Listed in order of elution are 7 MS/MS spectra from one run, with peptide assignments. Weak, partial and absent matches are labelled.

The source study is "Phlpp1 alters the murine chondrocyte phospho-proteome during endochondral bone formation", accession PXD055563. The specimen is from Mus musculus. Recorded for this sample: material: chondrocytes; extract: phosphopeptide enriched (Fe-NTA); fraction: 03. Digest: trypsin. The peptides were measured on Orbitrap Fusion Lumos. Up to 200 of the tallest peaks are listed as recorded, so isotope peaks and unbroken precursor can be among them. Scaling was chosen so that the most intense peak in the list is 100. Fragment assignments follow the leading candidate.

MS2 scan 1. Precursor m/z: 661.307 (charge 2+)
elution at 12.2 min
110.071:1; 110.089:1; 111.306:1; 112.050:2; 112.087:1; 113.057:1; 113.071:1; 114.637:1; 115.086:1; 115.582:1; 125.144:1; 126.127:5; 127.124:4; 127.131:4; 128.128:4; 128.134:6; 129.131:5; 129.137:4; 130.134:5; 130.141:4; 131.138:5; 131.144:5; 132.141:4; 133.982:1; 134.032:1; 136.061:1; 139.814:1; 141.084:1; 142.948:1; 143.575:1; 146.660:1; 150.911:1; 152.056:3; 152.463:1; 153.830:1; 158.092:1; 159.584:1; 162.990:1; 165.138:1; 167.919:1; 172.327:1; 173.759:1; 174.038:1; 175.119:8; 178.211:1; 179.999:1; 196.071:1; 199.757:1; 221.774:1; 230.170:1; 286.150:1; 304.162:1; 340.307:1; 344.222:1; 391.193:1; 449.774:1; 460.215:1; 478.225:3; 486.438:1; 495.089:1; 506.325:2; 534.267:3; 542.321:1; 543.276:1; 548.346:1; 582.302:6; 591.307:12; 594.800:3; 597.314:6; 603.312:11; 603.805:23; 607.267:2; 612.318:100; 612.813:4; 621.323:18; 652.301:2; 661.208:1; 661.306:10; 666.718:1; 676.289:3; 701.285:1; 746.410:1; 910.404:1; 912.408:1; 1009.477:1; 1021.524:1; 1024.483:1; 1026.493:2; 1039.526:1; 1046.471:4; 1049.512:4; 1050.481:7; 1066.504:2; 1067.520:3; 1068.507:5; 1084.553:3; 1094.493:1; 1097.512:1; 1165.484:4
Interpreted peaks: 175.119 y1 +R, 304.162 y2 +E, 391.193 y3 +S, 478.225 y4 +S, 607.267 y5 +E, 548.346 b2 +[TMTpro]-SR, 158.092 y1-NH3, 286.150 y2-H2O, 460.215 y4-H2O, 676.289 y6-H3PO4, 746.410 b4-H3PO4, 1049.512 b7-H3PO4, 612.318 precursor-H3PO4++, 652.301 precursor-H2O++, 661.306 precursor++, 112.087 imm R-NH3, 126.127 reporter, 127.124 reporter, 127.131 reporter, 128.128 reporter, 128.134 reporter, 129.131 reporter, 129.137 reporter, 130.134 reporter, 130.141 reporter, 131.138 reporter, 131.144 reporter, 132.141 reporter
Candidate peptides: {"[TMTpro]-SRS[Phospho]ESSER": 0.95}
Mods: a TMTpro tag on the N-terminus and phosphorylation on S3
Monoisotopic mass: 1320.5996 Da
Observed mass: 1320.599 Da
Order taken from the database: S1-R2

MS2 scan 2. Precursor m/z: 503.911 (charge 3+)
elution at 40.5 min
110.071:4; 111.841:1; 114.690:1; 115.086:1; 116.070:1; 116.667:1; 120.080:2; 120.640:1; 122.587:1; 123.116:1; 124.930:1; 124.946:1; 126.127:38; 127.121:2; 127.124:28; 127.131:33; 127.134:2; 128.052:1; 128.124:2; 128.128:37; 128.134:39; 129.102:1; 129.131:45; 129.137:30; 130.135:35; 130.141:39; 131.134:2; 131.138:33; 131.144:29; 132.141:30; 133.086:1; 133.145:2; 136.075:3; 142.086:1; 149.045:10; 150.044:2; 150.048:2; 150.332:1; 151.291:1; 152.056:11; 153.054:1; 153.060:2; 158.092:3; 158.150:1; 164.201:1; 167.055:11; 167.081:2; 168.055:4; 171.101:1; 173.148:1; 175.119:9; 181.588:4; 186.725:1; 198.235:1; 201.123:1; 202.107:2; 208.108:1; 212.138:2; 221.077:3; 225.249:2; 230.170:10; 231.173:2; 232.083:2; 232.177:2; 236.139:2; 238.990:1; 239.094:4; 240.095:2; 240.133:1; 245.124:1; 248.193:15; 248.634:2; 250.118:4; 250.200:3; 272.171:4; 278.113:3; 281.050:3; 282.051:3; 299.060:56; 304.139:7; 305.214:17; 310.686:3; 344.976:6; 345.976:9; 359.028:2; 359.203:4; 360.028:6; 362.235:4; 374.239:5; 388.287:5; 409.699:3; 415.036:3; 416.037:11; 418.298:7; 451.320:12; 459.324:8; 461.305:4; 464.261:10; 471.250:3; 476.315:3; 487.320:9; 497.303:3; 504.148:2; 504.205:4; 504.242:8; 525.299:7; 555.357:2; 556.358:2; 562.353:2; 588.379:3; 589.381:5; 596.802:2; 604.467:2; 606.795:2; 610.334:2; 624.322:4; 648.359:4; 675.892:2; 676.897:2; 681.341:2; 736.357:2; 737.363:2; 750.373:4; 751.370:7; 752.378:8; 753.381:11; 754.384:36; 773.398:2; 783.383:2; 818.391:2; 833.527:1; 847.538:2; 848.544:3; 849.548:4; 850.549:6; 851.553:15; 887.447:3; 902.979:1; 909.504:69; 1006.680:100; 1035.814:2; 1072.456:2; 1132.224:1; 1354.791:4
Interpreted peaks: 175.119 y1 +R, 272.171 y2 +P, 359.203 y3 +S, 248.634 y4++ +H, 624.322 y6 +GA, 362.235 b1 +[TMTpro]-G, 525.299 b2 +Y, 158.092 y1-NH3, 171.101 y3-H2O++, 887.447 y9-H3PO4, 497.303 a2, 471.250 precursor-H3PO4+++, 110.071 imm H, 136.075 imm Y, 305.214 intact tag, 126.127 reporter, 127.121 reporter, 127.124 reporter, 127.131 reporter, 127.134 reporter, 128.124 reporter, 128.128 reporter, 128.134 reporter, 129.131 reporter, 129.137 reporter, 130.135 reporter, 130.141 reporter, 131.134 reporter, 131.138 reporter, 131.144 reporter, 132.141 reporter, 133.145 reporter
Candidate peptides: {"[TMTpro]-GYPS[Phospho]PGAHSPR": 0.85}
Mods: a TMTpro tag on the N-terminus and phosphorylation on S4
Monoisotopic mass: 1508.7098 Da
Observed mass: 1508.711 Da
Order taken from the database: P3-P5, G6-A7

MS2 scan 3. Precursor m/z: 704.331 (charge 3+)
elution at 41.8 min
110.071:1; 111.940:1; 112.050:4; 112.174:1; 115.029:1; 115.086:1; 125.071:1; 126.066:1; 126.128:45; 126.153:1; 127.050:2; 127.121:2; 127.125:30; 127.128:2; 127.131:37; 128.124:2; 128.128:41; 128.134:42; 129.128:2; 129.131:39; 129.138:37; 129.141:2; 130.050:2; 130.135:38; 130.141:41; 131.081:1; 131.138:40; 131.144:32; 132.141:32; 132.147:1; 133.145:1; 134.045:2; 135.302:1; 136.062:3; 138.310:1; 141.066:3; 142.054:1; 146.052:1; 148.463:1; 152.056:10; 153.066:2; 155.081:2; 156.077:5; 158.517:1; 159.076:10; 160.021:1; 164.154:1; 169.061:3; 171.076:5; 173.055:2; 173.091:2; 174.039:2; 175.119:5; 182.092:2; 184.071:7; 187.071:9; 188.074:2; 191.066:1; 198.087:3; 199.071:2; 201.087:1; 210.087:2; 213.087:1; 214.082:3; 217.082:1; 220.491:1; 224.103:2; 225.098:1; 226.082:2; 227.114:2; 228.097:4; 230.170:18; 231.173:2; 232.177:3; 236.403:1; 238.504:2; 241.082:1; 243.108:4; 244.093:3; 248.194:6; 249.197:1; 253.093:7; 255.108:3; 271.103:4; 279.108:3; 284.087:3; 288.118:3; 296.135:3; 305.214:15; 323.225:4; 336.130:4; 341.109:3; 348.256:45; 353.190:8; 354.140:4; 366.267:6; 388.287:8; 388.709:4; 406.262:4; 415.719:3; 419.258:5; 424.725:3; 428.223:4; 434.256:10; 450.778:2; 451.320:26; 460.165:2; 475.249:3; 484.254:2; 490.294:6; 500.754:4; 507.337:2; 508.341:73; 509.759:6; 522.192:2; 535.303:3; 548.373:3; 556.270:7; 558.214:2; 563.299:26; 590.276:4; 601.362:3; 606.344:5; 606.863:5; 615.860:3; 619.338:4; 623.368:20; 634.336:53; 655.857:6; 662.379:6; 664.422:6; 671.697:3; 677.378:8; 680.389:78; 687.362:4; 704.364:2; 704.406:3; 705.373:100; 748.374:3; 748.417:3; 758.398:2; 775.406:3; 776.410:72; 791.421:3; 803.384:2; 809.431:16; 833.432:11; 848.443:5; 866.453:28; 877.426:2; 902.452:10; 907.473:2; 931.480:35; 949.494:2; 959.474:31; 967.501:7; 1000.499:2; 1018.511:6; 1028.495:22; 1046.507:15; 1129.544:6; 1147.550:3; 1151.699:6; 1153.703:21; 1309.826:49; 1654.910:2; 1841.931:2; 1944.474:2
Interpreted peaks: 451.320 y1 +K[TMTpro], 508.341 y2 +G, 623.368 y3 +D, 680.389 y4 +G, 809.431 y5 +E, 866.453 y6 +G, 967.501 y7 +T, 484.254 y7++, 434.256 b1 +[TMTpro]-E, 563.299 b2 +E, 634.336 b3 +A, 776.410 b5 +AA, 833.432 b6 +G, 662.379 y4-H2O, 791.421 y5-H2O, 848.443 y6-H2O, 424.725 y6-H2O++, 949.494 y7-H2O, 475.249 y7-H2O++, 687.362 b4-H2O, 758.398 b5-H2O, 902.452 b7-H3PO4, 959.474 b8-H3PO4, 1046.507 b9-H3PO4, 1147.550 b10-H3PO4, 406.262 a1, 535.303 a2, 606.344 a3, 748.417 a5, 131.081 internal TG-CO, 141.066 internal TG-H2O, 159.076 internal TG, 169.061 internal GE-H2O, 173.055 internal GD, 173.091 internal EA-CO, 187.071 internal GE, 201.087 internal EA, 226.082 internal GEG-H2O, 244.093 internal GEG, 288.118 internal TGE, 305.214 intact tag, 126.128 reporter, 127.121 reporter, 127.125 reporter, 127.128 reporter, 127.131 reporter, 128.124 reporter, 128.128 reporter, 128.134 reporter, 129.128 reporter, 129.131 reporter, 129.138 reporter, 129.141 reporter, 130.135 reporter, 130.141 reporter, 131.138 reporter, 131.144 reporter, 132.141 reporter, 132.147 reporter, 133.145 reporter, 188.074 internal GE M+1
Candidate peptides: {"[TMTpro]-EEAAAGS[Phospho]GSTGEGDGK[TMTpro]": 0.80, "[TMTpro]-EEAAAGSGS[Phospho]TGEGDGK[TMTpro]": 0.15}
Localization is not certain.
Observed mass: 2109.971 Da

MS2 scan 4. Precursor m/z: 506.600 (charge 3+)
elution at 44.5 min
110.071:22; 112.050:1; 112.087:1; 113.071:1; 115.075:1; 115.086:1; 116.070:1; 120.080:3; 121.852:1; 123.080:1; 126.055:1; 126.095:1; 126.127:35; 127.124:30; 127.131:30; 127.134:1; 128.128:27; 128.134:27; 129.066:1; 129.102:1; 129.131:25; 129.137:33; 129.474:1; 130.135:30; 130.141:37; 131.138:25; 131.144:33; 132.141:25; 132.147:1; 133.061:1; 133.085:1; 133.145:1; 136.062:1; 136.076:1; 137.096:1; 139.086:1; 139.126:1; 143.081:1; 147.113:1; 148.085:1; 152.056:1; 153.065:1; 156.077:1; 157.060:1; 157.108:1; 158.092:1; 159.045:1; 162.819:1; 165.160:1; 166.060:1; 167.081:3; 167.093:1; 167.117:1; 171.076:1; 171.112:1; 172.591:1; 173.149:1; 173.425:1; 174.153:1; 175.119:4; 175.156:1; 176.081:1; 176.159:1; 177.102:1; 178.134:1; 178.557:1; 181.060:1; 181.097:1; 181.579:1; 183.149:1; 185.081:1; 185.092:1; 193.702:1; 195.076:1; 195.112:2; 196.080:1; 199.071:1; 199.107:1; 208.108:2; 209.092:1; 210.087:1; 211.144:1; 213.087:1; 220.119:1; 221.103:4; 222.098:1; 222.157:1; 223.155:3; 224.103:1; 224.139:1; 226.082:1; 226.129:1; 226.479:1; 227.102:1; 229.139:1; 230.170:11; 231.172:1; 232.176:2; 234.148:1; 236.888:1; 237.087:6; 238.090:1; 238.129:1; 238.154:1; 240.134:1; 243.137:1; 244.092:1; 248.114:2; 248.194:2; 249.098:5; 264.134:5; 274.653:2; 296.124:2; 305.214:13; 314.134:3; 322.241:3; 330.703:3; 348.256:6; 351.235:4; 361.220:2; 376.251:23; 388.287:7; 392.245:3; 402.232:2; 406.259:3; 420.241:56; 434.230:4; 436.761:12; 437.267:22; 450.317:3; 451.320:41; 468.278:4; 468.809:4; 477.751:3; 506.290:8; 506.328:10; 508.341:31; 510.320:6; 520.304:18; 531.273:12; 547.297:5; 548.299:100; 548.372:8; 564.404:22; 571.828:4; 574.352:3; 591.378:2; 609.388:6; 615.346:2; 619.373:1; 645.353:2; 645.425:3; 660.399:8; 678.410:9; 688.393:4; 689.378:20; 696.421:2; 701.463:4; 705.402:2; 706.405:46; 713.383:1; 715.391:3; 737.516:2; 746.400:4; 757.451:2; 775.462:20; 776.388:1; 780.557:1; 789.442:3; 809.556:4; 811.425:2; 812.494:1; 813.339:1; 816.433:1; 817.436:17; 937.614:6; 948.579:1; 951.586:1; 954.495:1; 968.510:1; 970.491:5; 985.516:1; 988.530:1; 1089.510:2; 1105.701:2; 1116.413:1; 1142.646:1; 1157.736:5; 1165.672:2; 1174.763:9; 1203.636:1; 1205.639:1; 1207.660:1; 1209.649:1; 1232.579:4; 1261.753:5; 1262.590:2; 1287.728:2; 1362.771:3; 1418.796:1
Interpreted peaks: 451.320 y1 +K[TMTpro], 508.341 y2 +G, 609.388 y3 +T, 776.388 y4 +S[Phospho], 970.491 y6 +PP, 420.241 b1 +[TMTpro]-D, 548.299 b2 +Q, 645.353 b3 +P, 591.378 y3-H2O, 678.410 y4-H3PO4, 775.462 y5-H3PO4, 436.761 y6-H3PO4++, 531.273 b2-NH3, 811.425 b5-H3PO4, 392.245 a1, 520.304 a2, 167.117 internal PP-CO, 195.112 internal PP, 305.214 intact tag, 126.127 reporter, 127.124 reporter, 127.131 reporter, 127.134 reporter, 128.128 reporter, 128.134 reporter, 129.131 reporter, 129.137 reporter, 130.135 reporter, 130.141 reporter, 131.138 reporter, 131.144 reporter, 132.141 reporter, 132.147 reporter, 133.145 reporter
Candidate peptides: {"[TMTpro]-DQPPS[Phospho]TGK[TMTpro]": 0.98}
Mods: a TMTpro tag on the N-terminus, phosphorylation on S5 and a TMTpro tag on K8
Monoisotopic mass: 1516.7784 Da
Observed mass: 1516.778 Da
Order taken from the database: none

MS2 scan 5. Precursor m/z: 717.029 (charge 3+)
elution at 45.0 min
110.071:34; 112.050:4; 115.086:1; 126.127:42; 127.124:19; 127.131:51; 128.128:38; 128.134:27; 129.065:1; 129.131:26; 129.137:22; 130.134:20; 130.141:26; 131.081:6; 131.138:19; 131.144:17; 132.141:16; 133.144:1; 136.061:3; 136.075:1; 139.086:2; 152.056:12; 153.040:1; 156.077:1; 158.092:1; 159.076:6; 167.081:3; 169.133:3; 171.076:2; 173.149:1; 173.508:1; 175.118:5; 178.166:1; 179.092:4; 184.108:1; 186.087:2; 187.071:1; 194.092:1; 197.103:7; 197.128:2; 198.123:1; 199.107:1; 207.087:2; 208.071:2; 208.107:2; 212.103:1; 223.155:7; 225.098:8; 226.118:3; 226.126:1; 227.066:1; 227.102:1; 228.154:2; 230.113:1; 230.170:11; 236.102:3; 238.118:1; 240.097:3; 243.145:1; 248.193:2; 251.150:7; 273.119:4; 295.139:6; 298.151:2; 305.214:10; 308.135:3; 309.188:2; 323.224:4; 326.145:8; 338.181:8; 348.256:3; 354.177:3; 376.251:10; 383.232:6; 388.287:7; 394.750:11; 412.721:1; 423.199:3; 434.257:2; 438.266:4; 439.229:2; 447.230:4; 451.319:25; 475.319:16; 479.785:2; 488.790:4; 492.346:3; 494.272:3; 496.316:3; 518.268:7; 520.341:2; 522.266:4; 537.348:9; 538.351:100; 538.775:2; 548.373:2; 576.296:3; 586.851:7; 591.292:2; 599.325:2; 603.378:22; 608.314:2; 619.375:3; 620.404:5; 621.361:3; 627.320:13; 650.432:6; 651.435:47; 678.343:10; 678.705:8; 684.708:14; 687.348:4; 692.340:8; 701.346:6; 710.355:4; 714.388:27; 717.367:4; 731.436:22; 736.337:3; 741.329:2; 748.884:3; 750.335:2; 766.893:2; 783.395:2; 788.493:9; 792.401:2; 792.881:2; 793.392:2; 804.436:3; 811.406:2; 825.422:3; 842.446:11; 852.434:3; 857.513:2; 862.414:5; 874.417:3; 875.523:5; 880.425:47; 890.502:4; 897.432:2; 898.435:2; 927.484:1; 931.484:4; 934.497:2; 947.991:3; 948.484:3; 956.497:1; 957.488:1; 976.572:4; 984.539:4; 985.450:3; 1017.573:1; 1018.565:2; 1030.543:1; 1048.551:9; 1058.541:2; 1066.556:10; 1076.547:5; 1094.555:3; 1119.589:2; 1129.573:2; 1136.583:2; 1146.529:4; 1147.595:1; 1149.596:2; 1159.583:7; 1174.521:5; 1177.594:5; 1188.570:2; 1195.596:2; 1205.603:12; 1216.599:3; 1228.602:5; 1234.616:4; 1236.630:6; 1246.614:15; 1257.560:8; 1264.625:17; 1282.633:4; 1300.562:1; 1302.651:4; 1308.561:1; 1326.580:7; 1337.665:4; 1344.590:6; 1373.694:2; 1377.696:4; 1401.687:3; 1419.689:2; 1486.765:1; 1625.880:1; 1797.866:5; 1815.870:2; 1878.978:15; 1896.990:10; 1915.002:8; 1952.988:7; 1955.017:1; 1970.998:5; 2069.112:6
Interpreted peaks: 175.118 y1 +R, 447.230 y4 +GSQ, 518.268 y5 +A, 714.388 y7 +PV, 842.446 y8 +Q, 376.251 b1 +[TMTpro]-A, 475.319 b2 +V, 603.378 b3 +Q, 731.436 b4 +Q, 158.092 y1-NH3, 599.325 y6-H2O, 825.422 y8-NH3, 412.721 y8-H2O++, 1136.583 y11-H3PO4, 984.539 b7-H3PO4, 348.256 a1, 305.214 intact tag, 126.127 reporter, 127.124 reporter, 127.131 reporter, 128.128 reporter, 128.134 reporter, 129.131 reporter, 129.137 reporter, 130.134 reporter, 130.141 reporter, 131.138 reporter, 131.144 reporter, 132.141 reporter, 133.144 reporter
Candidate peptides: {"[TMTpro]-AVQQPSS[Phospho]PQQPVAGSQR": 0.75, "[TMTpro]-AVQQPS[Phospho]SPQQPVAGSQR": 0.15}
Localization is not certain.
Observed mass: 2148.065 Da

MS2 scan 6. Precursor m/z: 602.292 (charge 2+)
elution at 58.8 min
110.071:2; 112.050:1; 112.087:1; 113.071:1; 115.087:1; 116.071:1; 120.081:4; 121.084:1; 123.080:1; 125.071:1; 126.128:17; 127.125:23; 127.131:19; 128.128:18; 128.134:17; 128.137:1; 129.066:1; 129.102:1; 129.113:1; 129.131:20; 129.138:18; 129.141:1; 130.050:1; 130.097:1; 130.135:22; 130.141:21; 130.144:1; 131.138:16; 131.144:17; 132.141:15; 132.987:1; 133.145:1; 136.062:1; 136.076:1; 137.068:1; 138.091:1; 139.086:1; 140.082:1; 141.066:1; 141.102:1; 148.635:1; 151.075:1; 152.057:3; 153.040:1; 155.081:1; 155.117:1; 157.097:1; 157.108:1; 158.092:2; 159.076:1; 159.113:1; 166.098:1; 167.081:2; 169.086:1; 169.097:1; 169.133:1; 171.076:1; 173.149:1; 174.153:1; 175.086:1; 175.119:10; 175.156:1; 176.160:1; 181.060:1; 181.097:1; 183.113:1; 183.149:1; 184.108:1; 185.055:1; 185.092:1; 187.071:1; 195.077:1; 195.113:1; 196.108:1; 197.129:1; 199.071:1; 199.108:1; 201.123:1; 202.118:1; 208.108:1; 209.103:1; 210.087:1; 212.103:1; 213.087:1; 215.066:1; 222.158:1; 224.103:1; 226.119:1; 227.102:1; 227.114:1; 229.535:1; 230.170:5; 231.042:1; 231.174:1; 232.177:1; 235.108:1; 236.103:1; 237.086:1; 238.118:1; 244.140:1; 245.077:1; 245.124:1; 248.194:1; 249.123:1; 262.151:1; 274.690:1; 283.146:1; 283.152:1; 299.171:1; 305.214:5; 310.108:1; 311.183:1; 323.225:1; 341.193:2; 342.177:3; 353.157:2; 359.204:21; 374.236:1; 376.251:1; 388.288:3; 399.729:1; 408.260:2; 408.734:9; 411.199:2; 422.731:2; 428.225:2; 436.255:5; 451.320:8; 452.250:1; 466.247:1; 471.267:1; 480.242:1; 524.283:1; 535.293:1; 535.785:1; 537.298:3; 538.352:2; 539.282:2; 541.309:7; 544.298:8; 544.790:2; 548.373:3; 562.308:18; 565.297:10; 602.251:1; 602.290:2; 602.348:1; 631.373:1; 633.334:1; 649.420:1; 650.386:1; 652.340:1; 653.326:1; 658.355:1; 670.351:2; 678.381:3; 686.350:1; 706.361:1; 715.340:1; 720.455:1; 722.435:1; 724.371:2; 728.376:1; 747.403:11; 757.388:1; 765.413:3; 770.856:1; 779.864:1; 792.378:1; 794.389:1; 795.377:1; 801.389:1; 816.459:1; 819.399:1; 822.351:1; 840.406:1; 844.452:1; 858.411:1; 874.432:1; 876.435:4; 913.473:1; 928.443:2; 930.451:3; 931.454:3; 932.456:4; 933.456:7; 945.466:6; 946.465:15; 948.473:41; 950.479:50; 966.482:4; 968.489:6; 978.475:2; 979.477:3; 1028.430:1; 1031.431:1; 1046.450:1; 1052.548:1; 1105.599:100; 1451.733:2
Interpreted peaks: 175.119 y1 +R, 262.151 y2 +S, 359.204 y3 +P, 436.255 b1 +[TMTpro]-M, 565.297 b2 +E, 678.381 b3 +L, 157.108 y1-H2O, 158.092 y1-NH3, 244.140 y2-H2O, 245.124 y2-NH3, 341.193 y3-H2O, 342.177 y3-NH3, 428.225 y4-H3PO4, 541.309 y5-H3PO4, 670.351 y6-H3PO4, 747.403 b4-H3PO4, 844.452 b5-H3PO4, 408.260 a1, 537.298 a2, 650.386 a3, 602.290 precursor++, 112.087 imm R-NH3, 129.113 imm R, 305.214 intact tag, 126.128 reporter, 127.125 reporter, 127.131 reporter, 128.128 reporter, 128.134 reporter, 128.137 reporter, 129.131 reporter, 129.138 reporter, 129.141 reporter, 130.135 reporter, 130.141 reporter, 130.144 reporter, 131.138 reporter, 131.144 reporter, 132.141 reporter, 133.145 reporter
Candidate peptides: {"[TMTpro]-MELS[Phospho]PSR": 0.99}
Mods: a TMTpro tag on the N-terminus and phosphorylation on S4
Monoisotopic mass: 1202.5691 Da
Observed mass: 1202.569 Da
Order taken from the database: none

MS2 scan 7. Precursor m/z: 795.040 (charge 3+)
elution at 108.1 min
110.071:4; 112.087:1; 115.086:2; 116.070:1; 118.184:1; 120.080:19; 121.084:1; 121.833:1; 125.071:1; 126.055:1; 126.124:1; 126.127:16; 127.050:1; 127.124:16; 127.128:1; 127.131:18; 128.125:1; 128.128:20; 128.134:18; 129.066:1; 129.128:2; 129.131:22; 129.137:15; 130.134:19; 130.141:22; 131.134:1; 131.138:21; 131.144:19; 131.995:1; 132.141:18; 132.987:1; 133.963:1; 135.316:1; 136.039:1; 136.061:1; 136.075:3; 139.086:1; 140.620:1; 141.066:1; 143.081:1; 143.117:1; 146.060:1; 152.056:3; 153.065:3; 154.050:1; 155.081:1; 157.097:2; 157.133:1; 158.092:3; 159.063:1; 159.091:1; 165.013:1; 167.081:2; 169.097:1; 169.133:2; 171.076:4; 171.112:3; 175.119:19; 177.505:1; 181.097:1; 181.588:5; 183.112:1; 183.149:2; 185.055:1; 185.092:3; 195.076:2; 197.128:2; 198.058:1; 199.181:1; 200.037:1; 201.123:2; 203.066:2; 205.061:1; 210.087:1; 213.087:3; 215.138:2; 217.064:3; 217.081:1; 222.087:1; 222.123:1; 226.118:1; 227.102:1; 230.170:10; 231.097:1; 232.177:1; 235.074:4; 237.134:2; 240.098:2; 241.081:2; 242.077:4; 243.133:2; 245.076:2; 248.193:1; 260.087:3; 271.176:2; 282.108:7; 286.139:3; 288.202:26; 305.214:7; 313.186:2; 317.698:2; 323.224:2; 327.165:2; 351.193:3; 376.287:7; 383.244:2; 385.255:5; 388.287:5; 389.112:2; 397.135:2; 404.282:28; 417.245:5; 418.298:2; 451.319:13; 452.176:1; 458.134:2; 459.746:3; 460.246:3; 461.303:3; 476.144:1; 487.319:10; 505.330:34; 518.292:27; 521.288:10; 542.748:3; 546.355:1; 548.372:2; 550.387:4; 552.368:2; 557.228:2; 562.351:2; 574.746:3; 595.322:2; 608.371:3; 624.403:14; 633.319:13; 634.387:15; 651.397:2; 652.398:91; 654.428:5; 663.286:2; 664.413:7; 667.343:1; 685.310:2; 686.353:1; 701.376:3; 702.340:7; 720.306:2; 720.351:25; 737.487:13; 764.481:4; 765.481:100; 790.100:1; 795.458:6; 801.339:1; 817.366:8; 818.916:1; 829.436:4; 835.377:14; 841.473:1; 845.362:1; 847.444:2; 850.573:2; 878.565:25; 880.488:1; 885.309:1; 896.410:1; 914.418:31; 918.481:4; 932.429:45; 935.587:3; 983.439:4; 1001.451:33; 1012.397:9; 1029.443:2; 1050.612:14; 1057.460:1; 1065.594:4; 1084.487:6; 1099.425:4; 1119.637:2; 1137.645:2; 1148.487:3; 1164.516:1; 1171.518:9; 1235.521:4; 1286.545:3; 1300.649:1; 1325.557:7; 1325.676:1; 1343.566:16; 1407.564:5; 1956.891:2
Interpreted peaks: 175.119 y1 +R, 288.202 y2 +L, 417.245 y3 +E, 518.292 y4 +T, 633.319 y5 +D, 720.351 y6 +S, 835.377 y7 +D, 932.429 y8 +P, 1099.425 y9 +S[Phospho], 404.282 b1 +[TMTpro]-V, 505.330 b2 +T, 652.398 b3 +F, 765.481 b4 +L, 878.565 b5 +I, 935.587 b6 +G, 1050.612 b7 +D, 1137.645 b8 +S, 158.092 y1-NH3, 271.176 y2-NH3, 702.340 y6-H2O, 817.366 y7-H2O, 914.418 y8-H2O, 1001.451 y9-H3PO4, 1148.487 y10-H3PO4, 574.746 y10-H3PO4++, 1235.521 y11-H3PO4, 1407.564 y13-H3PO4, 487.319 b2-H2O, 634.387 b3-H2O, 1119.637 b8-H2O, 376.287 a1, 624.403 a3, 737.487 a4, 850.573 a5, 143.117 internal IG-CO, 171.112 internal IG, 185.055 internal DS-H2O, 185.092 internal PD-CO, 203.066 internal DS, 213.087 internal PD, 215.138 internal EL-CO, 217.064 internal SM[Oxidation]-H2O, 217.081 internal DT, 231.097 internal TE, 235.074 internal SM[Oxidation], 242.077 internal GDS-H2O, 243.133 internal EL, 260.087 internal GDS, 286.139 internal IGD, 112.087 imm R-NH3, 120.080 imm F, 305.214 intact tag, 126.124 reporter, 126.127 reporter, 127.124 reporter, 127.128 reporter, 127.131 reporter, 128.125 reporter, 128.128 reporter, 128.134 reporter, 129.128 reporter, 129.131 reporter, 129.137 reporter, 130.134 reporter, 130.141 reporter, 131.134 reporter, 131.138 reporter, 131.144 reporter, 132.141 reporter, 121.084 imm F M+1
Candidate peptides: {"[TMTpro]-VTFLIGDSM[Oxidation]S[Phospho]PDSDTELR": 0.95}
Mods: a TMTpro tag on the N-terminus, oxidation on M9 and phosphorylation on S10
Monoisotopic mass: 2382.0987 Da
Observed mass: 2382.098 Da
Order taken from the database: none